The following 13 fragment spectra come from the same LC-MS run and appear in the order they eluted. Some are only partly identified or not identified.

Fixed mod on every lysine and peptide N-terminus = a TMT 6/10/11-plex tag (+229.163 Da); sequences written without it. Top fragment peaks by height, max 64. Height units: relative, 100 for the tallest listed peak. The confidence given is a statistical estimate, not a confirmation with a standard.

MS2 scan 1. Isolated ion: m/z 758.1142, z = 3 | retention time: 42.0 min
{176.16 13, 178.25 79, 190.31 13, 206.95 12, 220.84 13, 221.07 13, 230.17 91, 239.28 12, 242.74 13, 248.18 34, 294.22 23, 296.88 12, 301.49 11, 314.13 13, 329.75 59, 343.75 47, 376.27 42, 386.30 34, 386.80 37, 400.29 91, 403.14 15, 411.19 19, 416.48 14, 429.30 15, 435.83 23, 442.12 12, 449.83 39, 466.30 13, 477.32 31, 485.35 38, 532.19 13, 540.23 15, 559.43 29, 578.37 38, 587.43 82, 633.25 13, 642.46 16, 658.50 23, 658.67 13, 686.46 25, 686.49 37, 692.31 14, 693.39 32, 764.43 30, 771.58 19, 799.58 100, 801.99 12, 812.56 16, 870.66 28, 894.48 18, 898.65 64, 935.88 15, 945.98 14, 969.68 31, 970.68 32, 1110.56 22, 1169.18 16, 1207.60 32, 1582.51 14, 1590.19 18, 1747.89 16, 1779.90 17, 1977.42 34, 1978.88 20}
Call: KVLVAPPSEEAN[Deamidated]TTK
Confidence: 0.90
Modified residues: deamidation on N12 | Share of listed intensity explained: 55% | Cleavages seen: 10 of 14
Interpreted peaks: 230.17 -> whole tag | 294.22 -> b1 2+ | 314.13 -> internal PSE | 343.75 -> b2 2+ | 376.27 -> y1 | 400.29 -> b3 2+ | 411.19 -> internal PPSE | 449.83 -> b4 2+ | 477.32 -> y2 | 485.35 -> b5 2+ | 540.23 -> internal PPSEE | 559.43 -> a1 | 578.37 -> y3 | 587.43 -> b1 | 658.50 -> a2 | 686.49 -> b2 | 693.39 -> y4 | 764.43 -> y5 | 771.58 -> a3 | 799.58 -> b3 | 870.66 -> a4 | 898.65 -> b4 | 969.68 -> b5 | 970.68 -> b5 iso1

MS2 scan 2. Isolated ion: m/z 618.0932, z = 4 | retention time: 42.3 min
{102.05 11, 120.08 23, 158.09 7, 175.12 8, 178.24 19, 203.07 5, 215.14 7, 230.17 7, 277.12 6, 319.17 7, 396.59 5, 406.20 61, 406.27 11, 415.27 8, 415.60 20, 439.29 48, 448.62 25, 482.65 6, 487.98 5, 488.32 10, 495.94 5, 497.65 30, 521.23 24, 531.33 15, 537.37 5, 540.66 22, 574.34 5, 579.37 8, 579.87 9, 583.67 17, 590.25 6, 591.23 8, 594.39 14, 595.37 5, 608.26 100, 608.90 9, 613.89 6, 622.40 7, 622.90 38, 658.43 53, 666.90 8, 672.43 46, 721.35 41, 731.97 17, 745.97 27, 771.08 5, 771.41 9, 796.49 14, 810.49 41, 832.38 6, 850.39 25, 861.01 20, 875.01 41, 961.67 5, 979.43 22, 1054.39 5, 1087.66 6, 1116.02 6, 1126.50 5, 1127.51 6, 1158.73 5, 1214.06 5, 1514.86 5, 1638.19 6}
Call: KKENGVFEEISN[Deamidated]SSGR
Confidence: 0.99
Modified residues: deamidation on N12 | Share of listed intensity explained: 67% | Cleavages seen: 12 of 15
Interpreted peaks: 102.05 -> imm(E) | 120.08 -> imm(F) | 158.09 -> y1-NH3 | 175.12 -> y1 | 203.07 -> internal SN[Deamidated] | 230.17 -> whole tag | 277.12 -> internal FE | 319.17 -> y3 | 396.59 -> b4 3+ | 406.20 -> y4 | 415.60 -> b5 3+ | 448.62 -> b6 3+ | 497.65 -> b7 3+ | 521.23 -> y5 | 537.37 -> b3 2+ | 540.66 -> b8 3+ | 583.67 -> b9 3+ | 590.25 -> y6-H2O | 591.23 -> y6-NH3 | 594.39 -> b4 2+ | 608.26 -> y6 | 613.89 -> b5-H2O 2+ | 622.90 -> b5 2+ | 672.43 -> b6 2+ | 721.35 -> y7 | 745.97 -> b7 2+ | 810.49 -> b8 2+ | 832.38 -> y8-H2O | 850.39 -> y8 | 875.01 -> b9 2+ | 979.43 -> y9 | 1126.50 -> y10 | 1127.51 -> y10 iso1

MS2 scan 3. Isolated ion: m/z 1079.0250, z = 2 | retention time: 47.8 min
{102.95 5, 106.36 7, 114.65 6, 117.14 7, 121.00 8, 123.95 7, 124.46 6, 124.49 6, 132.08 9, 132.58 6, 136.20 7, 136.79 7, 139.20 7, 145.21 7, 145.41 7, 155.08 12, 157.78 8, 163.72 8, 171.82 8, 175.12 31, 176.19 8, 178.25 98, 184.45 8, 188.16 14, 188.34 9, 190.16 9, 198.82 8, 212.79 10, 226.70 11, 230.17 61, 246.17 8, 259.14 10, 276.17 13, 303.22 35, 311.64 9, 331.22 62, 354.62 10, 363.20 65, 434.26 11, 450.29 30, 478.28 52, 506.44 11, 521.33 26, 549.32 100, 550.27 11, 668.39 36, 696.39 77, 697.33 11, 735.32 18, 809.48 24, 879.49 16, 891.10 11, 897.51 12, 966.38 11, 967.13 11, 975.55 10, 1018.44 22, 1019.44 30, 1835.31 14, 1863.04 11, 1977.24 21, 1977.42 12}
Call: TFAFISNQPGEGEAN[Deamidated]STR at M+1
Confidence: 0.90
Modified residues: deamidation on N15 | Share of listed intensity explained: 58% | Cleavages seen: 10 of 17
Interpreted peaks: 155.08 -> internal PG | 175.12 -> y1 | 230.17 -> whole tag | 259.14 -> y2-NH3 | 276.17 -> y2 | 303.22 -> a1 | 331.22 -> b1 | 363.20 -> y3 | 450.29 -> a2 | 478.28 -> b2 | 521.33 -> a3 | 549.32 -> b3 | 668.39 -> a4 | 696.39 -> b4 | 735.32 -> y7 | 809.48 -> b5 | 1018.44 -> y10 | 1019.44 -> y10 iso1

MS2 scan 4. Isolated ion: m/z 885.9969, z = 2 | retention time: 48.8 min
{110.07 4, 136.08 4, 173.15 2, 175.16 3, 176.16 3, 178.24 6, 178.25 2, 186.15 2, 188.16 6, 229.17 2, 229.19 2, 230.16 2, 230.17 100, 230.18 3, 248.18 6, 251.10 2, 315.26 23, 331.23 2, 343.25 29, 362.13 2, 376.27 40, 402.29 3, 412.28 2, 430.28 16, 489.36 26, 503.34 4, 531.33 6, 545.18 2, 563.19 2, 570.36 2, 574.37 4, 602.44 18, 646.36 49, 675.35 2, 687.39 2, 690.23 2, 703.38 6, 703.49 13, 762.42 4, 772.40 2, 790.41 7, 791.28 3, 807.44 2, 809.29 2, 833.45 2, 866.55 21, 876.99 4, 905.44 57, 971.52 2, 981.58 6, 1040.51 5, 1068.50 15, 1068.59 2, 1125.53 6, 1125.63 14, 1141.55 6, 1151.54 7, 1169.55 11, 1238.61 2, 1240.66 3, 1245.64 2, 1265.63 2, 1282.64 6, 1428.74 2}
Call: ISTDGSN[Deamidated]YTLLK
Confidence: 0.99
Modified residues: deamidation on N7 | Share of listed intensity explained: 85% | Cleavages seen: 11 of 11
Interpreted peaks: 136.08 -> imm(Y) | 230.17 -> whole tag | 315.26 -> a1 | 343.25 -> b1 | 376.27 -> y1 | 402.29 -> a2 | 412.28 -> b2-H2O | 430.28 -> b2 | 489.36 -> y2 | 503.34 -> a3 | 531.33 -> b3 | 602.44 -> y3 | 646.36 -> b4 | 703.38 -> b5 | 703.49 -> y4 | 762.42 -> a6 | 772.40 -> b6-H2O | 790.41 -> b6 | 866.55 -> y5 | 876.99 -> prec-H2O 2+ | 905.44 -> b7 | 981.58 -> y6 | 1040.51 -> a8 | 1068.50 -> b8 | 1125.63 -> y8 | 1141.55 -> a9 | 1151.54 -> b9-H2O | 1169.55 -> b9 | 1240.66 -> y9 | 1282.64 -> b10 | 1428.74 -> y11

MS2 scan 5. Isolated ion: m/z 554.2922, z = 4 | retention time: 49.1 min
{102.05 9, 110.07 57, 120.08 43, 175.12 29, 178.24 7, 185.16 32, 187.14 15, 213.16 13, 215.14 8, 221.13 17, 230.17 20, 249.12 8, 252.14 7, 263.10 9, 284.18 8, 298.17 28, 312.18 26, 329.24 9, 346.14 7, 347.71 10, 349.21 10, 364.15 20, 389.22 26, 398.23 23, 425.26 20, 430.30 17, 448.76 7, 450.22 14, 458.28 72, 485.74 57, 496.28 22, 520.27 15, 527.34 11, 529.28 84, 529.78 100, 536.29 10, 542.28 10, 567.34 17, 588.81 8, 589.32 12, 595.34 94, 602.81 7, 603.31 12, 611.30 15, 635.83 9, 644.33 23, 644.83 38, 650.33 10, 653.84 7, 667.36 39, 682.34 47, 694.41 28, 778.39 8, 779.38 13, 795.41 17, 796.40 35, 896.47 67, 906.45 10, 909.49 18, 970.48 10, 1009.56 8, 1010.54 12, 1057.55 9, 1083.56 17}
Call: VEHVTFN[Deamidated]FTLENQIHR
Confidence: 0.95
Modified residues: deamidation on N7 | Share of listed intensity explained: 67% | Cleavages seen: 13 of 15
Interpreted peaks: 102.05 -> imm(E) | 110.07 -> imm(H) | 120.08 -> imm(F) | 175.12 -> y1 | 187.14 -> internal TL-CO | 215.14 -> internal TL | 221.13 -> internal TF-CO | 230.17 -> whole tag | 249.12 -> internal TF | 263.10 -> internal FN[Deamidated] | 298.17 -> b3 2+ | 312.18 -> y2 | 329.24 -> b1 | 346.14 -> internal TFN[Deamidated]-H2O | 347.71 -> b4 2+ | 364.15 -> internal TFN[Deamidated] | 389.22 -> b5-H2O 2+ | 398.23 -> b5 2+ | 425.26 -> y3 | 458.28 -> b2 | 520.27 -> b7-H2O 2+ | 529.28 -> b7 2+ | 529.78 -> b7 2+ iso1 | 536.29 -> y4-NH3 | 567.34 -> a3 | 595.34 -> b3 | 602.81 -> b8 2+ | 644.33 -> b9-H2O 2+ | 650.33 -> y5-NH3 | 667.36 -> y5 | 694.41 -> b4 | 778.39 -> y6-H2O | 779.38 -> y6-NH3 | 796.40 -> y6 | 909.49 -> y7 | 1010.54 -> y8 | 1057.55 -> b7

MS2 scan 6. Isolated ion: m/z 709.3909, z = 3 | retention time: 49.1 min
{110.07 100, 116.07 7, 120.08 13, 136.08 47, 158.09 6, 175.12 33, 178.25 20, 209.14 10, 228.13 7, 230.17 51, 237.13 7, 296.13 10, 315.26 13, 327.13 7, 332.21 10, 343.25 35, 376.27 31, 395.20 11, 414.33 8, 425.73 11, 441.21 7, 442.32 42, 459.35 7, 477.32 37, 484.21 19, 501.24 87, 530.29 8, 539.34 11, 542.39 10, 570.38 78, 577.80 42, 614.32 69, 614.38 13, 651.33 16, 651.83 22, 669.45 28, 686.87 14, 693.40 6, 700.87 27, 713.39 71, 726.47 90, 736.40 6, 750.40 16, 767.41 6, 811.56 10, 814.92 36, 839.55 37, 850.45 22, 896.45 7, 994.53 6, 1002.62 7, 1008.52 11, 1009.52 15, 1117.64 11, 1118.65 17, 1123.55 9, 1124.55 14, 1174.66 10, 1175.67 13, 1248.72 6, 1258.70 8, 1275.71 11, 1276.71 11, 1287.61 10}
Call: LVQVGIYN[Deamidated]GTHVIPNDR at M+1
Confidence: 0.90
Modified residues: deamidation on N8 | Share of listed intensity explained: 73% | Cleavages seen: 14 of 16
Interpreted peaks: 110.07 -> imm(H) | 136.08 -> imm(Y) | 158.09 -> y1-NH3 | 175.12 -> y1 | 209.14 -> internal HV-CO | 228.13 -> internal VQ | 230.17 -> whole tag | 237.13 -> internal HV | 296.13 -> internal GTH | 315.26 -> a1 | 327.13 -> internal PND | 343.25 -> b1 | 395.20 -> internal GTHV | 414.33 -> a2 | 425.73 -> y7 2+ | 442.32 -> b2 | 484.21 -> y4-NH3 | 501.24 -> y4 | 542.39 -> a3 | 570.38 -> b3 | 614.32 -> y5 | 669.45 -> b4 | 713.39 -> y6 | 726.47 -> b5 | 811.56 -> a6 | 839.55 -> b6 | 850.45 -> y7 | 1002.62 -> b7 | 1008.52 -> y9 | 1009.52 -> y9 iso1 | 1117.64 -> b8 | 1118.65 -> b8 iso1 | 1123.55 -> y10 | 1124.55 -> y10 iso1 | 1174.66 -> b9 | 1175.67 -> b9 iso1 | 1275.71 -> b10 | 1276.71 -> b10 iso1

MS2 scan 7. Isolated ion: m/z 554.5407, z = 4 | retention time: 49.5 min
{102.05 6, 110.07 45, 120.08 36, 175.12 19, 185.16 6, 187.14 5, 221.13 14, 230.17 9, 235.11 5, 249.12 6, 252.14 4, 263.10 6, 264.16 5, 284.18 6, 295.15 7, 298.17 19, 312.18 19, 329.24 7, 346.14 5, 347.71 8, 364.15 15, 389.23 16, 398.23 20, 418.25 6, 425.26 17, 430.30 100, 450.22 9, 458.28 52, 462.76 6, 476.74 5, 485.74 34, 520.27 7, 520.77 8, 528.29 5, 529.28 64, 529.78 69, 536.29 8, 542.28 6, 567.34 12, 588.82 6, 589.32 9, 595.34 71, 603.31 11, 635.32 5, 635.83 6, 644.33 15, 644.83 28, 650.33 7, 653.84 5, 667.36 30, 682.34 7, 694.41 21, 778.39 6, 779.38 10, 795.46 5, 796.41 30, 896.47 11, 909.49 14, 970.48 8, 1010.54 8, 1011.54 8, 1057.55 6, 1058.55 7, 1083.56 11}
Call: VEHVTFN[Deamidated]FTLENQIHR at M+1
Confidence: 0.90
Modified residues: deamidation on N7 | Share of listed intensity explained: 74% | Cleavages seen: 13 of 15
Interpreted peaks: 102.05 -> imm(E) | 110.07 -> imm(H) | 120.08 -> imm(F) | 175.12 -> y1 | 221.13 -> internal TF-CO | 230.17 -> whole tag | 235.11 -> internal FN[Deamidated]-CO | 249.12 -> internal TF | 263.10 -> internal FN[Deamidated] | 295.15 -> y2-NH3 | 298.17 -> b3 2+ | 312.18 -> y2 | 329.24 -> b1 | 346.14 -> internal TFN[Deamidated]-H2O | 347.71 -> b4 2+ | 364.15 -> internal TFN[Deamidated] | 389.23 -> b5-H2O 2+ | 398.23 -> b5 2+ | 425.26 -> y3 | 458.28 -> b2 | 462.76 -> b6-H2O 2+ | 520.27 -> b7-H2O 2+ | 520.77 -> b7-H2O 2+ iso1 | 529.28 -> b7 2+ | 529.78 -> b7 2+ iso1 | 536.29 -> y4-NH3 | 567.34 -> a3 | 595.34 -> b3 | 644.33 -> b9-H2O 2+ | 644.83 -> b9-H2O 2+ iso1 | 650.33 -> y5-NH3 | 667.36 -> y5 | 694.41 -> b4 | 778.39 -> y6-H2O | 779.38 -> y6-NH3 | 796.41 -> y6 | 909.49 -> y7 | 1010.54 -> y8 | 1011.54 -> y8 iso1 | 1057.55 -> b7 | 1058.55 -> b7 iso1

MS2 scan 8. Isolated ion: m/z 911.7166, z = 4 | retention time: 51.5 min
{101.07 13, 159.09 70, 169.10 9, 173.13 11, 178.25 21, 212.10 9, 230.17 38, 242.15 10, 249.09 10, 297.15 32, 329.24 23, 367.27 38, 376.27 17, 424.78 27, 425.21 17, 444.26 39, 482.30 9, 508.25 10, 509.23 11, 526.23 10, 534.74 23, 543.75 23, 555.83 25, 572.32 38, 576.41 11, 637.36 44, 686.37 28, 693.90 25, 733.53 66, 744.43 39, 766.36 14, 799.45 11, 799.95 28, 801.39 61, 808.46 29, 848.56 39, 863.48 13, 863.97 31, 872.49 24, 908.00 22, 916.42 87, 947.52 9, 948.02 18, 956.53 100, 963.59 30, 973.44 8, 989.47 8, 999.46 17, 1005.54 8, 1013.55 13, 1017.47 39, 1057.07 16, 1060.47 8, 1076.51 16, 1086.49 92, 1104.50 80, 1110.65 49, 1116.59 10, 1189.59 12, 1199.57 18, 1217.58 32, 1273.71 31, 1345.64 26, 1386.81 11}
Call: VDQNDN[Deamidated]TSLQWSNPAQQTLYFDDKK
Confidence: 0.99
Modified residues: deamidation on N6 | Share of listed intensity explained: 90% | Cleavages seen: 24 of 24
Interpreted peaks: 101.07 -> imm(Q) | 159.09 -> imm(W) | 169.10 -> internal PA | 212.10 -> internal NP | 230.17 -> whole tag | 242.15 -> internal LQ | 297.15 -> internal PAQ | 329.24 -> b1 | 367.27 -> y2 2+ | 376.27 -> y1 | 424.78 -> y3 2+ | 425.21 -> internal PAQQ | 444.26 -> b2 | 482.30 -> y4 2+ | 555.83 -> y5 2+ | 572.32 -> b3 | 637.36 -> y6 2+ | 686.37 -> b4 | 693.90 -> y7 2+ | 733.53 -> y2 | 744.43 -> y8 2+ | 799.45 -> y9-H2O 2+ | 799.95 -> y9-NH3 2+ | 801.39 -> b5 | 808.46 -> y9 2+ | 848.56 -> y3 | 863.48 -> y10-H2O 2+ | 863.97 -> y10-NH3 2+ | 872.49 -> y10 2+ | 908.00 -> y11 2+ | 916.42 -> b6 | 947.52 -> y12-H2O 2+ | 948.02 -> y12-NH3 2+ | 956.53 -> y12 2+ | 963.59 -> y4 | 989.47 -> a7 | 999.46 -> b7-H2O | 1013.55 -> y13 2+ | 1017.47 -> b7 | 1057.07 -> y14 2+ | 1076.51 -> a8 | 1086.49 -> b8-H2O | 1104.50 -> b8 | 1110.65 -> y5 | 1189.59 -> a9 | 1199.57 -> b9-H2O | 1217.58 -> b9 | 1273.71 -> y6 | 1345.64 -> b10 | 1386.81 -> y7

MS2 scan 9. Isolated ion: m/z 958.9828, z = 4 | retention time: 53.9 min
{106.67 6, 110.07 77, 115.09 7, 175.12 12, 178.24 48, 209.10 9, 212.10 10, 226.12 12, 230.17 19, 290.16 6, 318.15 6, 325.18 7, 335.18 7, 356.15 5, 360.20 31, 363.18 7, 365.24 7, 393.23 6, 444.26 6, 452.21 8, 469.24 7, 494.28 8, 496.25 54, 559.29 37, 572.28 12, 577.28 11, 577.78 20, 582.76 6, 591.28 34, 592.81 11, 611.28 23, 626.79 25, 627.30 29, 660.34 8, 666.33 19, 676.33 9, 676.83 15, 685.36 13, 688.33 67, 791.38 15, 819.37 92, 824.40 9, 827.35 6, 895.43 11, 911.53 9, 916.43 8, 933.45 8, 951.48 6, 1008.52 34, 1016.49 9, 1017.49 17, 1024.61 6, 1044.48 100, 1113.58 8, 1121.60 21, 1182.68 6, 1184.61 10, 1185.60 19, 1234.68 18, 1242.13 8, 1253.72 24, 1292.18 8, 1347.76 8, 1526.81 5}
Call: VDDEMPQHAVLSGPNLFINNLN[Deamidated]KTDN[Deamidated]GTYR
Confidence: 0.45
Also possible: VDDEMPQHAVLSGPNLFINN[Deamidated]LNKTDN[Deamidated]GTYR 0.20; VDDEMPQHAVLSGPN[Deamidated]LFINNLNKTDN[Deamidated]GTYR 0.15; VDDEMPQHAVLSGPNLFIN[Deamidated]NLNKTDN[Deamidated]GTYR 0.10
The site of the modification is ambiguous.
Interpreted peaks (best match): 110.07 -> imm(H) | 175.12 -> y1 | 209.10 -> internal HA | 212.10 -> internal PN | 226.12 -> internal PQ | 230.17 -> whole tag | 325.18 -> internal PNL | 356.15 -> internal SGPN | 363.18 -> internal PQH | 444.26 -> b2 | 496.25 -> y4 | 559.29 -> b3 | 582.76 -> b8-NH3 2+ | 591.28 -> b8 2+ | 592.81 -> y8 2+ | 611.28 -> y5 | 626.79 -> b9 2+ | 627.30 -> b9 2+ iso1 | 660.34 -> a4 | 676.33 -> b10 2+ | 676.83 -> b10 2+ iso1 | 688.33 -> b4 | 791.38 -> a5 | 819.37 -> b5 | 827.35 -> y7 | 916.43 -> b6 | 1016.49 -> a7 | 1044.48 -> b7 | 1184.61 -> y8

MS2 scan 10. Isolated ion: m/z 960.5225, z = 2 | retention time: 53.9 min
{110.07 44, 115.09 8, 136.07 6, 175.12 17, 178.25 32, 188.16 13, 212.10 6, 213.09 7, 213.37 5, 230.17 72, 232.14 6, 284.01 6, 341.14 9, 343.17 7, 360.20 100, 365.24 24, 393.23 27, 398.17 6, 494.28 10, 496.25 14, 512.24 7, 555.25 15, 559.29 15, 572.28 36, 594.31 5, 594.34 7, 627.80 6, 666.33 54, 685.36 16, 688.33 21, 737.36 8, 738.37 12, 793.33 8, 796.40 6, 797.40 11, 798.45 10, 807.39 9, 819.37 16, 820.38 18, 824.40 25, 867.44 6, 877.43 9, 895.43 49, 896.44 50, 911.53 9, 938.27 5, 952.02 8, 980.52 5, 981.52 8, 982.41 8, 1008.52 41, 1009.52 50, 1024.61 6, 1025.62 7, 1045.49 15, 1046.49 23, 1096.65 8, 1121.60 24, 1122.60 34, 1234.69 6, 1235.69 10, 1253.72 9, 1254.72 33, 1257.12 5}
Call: YTGN[Deamidated]ASALLILPDQGR at M+1
Confidence: 0.90
Modified residues: deamidation on N4 | Share of listed intensity explained: 73% | Cleavages seen: 13 of 15
Interpreted peaks: 136.07 -> imm(Y) | 175.12 -> y1 | 213.09 -> internal PD | 230.17 -> whole tag | 232.14 -> y2 | 341.14 -> internal PDQ | 343.17 -> y3-NH3 | 360.20 -> y3 | 365.24 -> a1 | 393.23 -> b1 | 398.17 -> internal PDQG | 494.28 -> b2 | 555.25 -> y5-NH3 | 572.28 -> y5 | 666.33 -> b4 | 685.36 -> y6 | 737.36 -> b5 | 738.37 -> b5 iso1 | 796.40 -> a6 | 797.40 -> a6 iso1 | 798.45 -> y7 | 824.40 -> b6 | 867.44 -> a7 | 877.43 -> b7-H2O | 895.43 -> b7 | 896.44 -> b7 iso1 | 911.53 -> y8 | 980.52 -> a8 | 981.52 -> a8 iso1 | 1008.52 -> b8 | 1009.52 -> b8 iso1 | 1024.61 -> y9 | 1025.62 -> y9 iso1 | 1121.60 -> b9 | 1122.60 -> b9 iso1 | 1234.69 -> b10 | 1235.69 -> b10 iso1 | 1253.72 -> y12 | 1254.72 -> y12 iso1

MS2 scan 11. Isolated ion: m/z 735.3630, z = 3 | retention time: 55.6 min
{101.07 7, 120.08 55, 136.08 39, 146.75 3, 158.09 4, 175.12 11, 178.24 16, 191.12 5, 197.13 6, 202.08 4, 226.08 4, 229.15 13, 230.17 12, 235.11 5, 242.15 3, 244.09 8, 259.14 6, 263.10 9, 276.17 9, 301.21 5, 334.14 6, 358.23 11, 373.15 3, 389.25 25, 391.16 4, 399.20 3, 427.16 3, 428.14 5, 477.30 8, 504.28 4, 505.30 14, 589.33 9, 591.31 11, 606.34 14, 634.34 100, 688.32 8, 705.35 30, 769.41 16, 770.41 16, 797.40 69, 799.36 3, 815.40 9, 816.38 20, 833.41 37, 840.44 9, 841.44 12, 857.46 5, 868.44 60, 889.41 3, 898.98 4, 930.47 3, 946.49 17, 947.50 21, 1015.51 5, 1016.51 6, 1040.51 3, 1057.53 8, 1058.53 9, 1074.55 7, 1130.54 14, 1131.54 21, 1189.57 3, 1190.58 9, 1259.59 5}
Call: AGFEYAFDQLQNSN[Deamidated]ITR
Confidence: 0.99
Modified residues: deamidation on N14 | Share of listed intensity explained: 80% | Cleavages seen: 16 of 16
Interpreted peaks: 101.07 -> imm(Q) | 120.08 -> imm(F) | 136.08 -> imm(Y) | 158.09 -> y1-NH3 | 175.12 -> y1 | 202.08 -> internal NS | 230.17 -> whole tag | 235.11 -> internal YA | 242.15 -> internal QL | 244.09 -> internal DQ | 259.14 -> y2-NH3 | 263.10 -> internal FD | 276.17 -> y2 | 301.21 -> b1 | 334.14 -> internal GFE | 358.23 -> b2 | 389.25 -> y3 | 391.16 -> internal FDQ | 477.30 -> a3 | 504.28 -> y4 | 505.30 -> b3 | 591.31 -> y5 | 606.34 -> a4 | 634.34 -> b4 | 688.32 -> y6-NH3 | 705.35 -> y6 | 769.41 -> a5 | 797.40 -> b5 | 815.40 -> y7-H2O | 816.38 -> y7-NH3 | 833.41 -> y7 | 840.44 -> a6 | 868.44 -> b6 | 946.49 -> y8 | 1015.51 -> b7 | 1016.51 -> b7 iso1 | 1057.53 -> y9-NH3 | 1058.53 -> y9-NH3 iso1 | 1074.55 -> y9 | 1130.54 -> b8 | 1189.57 -> y10

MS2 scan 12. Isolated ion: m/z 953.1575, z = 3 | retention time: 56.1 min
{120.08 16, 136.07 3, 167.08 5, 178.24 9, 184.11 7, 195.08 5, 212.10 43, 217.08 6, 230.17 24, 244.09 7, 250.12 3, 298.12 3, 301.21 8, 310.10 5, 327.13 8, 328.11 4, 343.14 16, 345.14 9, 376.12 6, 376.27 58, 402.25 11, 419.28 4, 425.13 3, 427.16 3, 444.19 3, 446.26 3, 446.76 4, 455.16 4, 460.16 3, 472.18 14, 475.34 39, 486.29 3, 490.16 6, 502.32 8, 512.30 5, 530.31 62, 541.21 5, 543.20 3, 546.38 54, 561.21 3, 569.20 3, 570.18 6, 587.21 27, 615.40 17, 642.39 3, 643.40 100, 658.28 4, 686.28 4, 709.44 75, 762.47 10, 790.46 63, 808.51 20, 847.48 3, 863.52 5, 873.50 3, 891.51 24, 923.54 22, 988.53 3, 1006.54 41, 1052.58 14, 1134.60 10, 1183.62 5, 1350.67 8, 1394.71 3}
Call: ATQLFTN[Deamidated]QTDIPNMEDVYAVK
Confidence: 0.99
Modified residues: deamidation on N7 | Share of listed intensity explained: 91% | Cleavages seen: 18 of 20
Interpreted peaks: 120.08 -> imm(F) | 136.07 -> imm(Y) | 184.11 -> internal PN-CO | 212.10 -> internal PN | 217.08 -> internal TN[Deamidated] | 230.17 -> whole tag | 244.09 -> internal N[Deamidated]Q | 301.21 -> b1 | 327.13 -> internal TN[Deamidated]Q-H2O | 343.14 -> internal PNM | 345.14 -> internal TN[Deamidated]Q | 376.12 -> internal MED | 376.27 -> y1 | 402.25 -> b2 | 460.16 -> internal N[Deamidated]QTD | 472.18 -> internal PNME | 475.34 -> y2 | 490.16 -> internal NMED | 502.32 -> a3 | 512.30 -> b3-H2O | 530.31 -> b3 | 546.38 -> y3 | 587.21 -> internal PNMED | 615.40 -> a4 | 643.40 -> b4 | 686.28 -> internal PNMEDV | 709.44 -> y4 | 762.47 -> a5 | 790.46 -> b5 | 808.51 -> y5 | 863.52 -> a6 | 873.50 -> b6-H2O | 891.51 -> b6 | 923.54 -> y6 | 988.53 -> b7-H2O | 1006.54 -> b7 | 1052.58 -> y7 | 1134.60 -> b8 | 1183.62 -> y8 | 1350.67 -> b10 | 1394.71 -> y10

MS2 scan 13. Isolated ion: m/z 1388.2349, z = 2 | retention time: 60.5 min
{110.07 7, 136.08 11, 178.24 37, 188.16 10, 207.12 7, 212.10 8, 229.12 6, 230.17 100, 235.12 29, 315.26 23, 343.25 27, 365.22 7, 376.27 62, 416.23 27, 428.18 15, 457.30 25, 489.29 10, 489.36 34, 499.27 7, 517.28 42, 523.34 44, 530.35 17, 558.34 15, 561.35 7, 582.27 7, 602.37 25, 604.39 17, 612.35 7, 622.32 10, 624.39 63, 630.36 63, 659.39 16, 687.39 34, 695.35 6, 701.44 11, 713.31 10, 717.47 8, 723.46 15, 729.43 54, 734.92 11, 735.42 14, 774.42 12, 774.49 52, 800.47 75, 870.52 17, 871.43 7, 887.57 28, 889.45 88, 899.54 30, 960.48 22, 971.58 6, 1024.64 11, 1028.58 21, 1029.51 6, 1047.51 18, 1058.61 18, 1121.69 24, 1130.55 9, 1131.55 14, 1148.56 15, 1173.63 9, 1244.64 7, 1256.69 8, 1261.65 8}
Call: LNTESN[Deamidated]ASTLLLDN[Deamidated]STFVTFK
Confidence: 0.98
Modified residues: deamidation on N6 and deamidation on N14 | Share of listed intensity explained: 47% | Cleavages seen: 18 of 20
Interpreted peaks: 229.12 -> internal LD | 230.17 -> whole tag | 315.26 -> a1 | 343.25 -> b1 | 376.27 -> y1 | 457.30 -> b2 | 523.34 -> y2 | 530.35 -> a3 | 558.34 -> b3 | 624.39 -> y3 | 659.39 -> a4 | 687.39 -> b4 | 723.46 -> y4 | 774.42 -> b5 | 870.52 -> y5 | 871.43 -> b6-H2O | 889.45 -> b6 | 960.48 -> b7 | 971.58 -> y6 | 1029.51 -> b8-H2O | 1047.51 -> b8 | 1058.61 -> y7 | 1130.55 -> b9-H2O | 1148.56 -> b9 | 1173.63 -> y8 | 1261.65 -> b10

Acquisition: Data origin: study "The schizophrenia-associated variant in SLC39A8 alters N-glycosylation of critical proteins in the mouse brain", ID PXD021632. Sample species: Mus musculus. Experimental condition: material: cerebral cortex; time: adult; extract: N-glycopeptides (HILIC and multi-lectin enrichment, PNGase F deglycosylated); fraction: 9. Proteolytic enzyme: trypsin. Instrument = Orbitrap Fusion Lumos; fragmentation = HCD.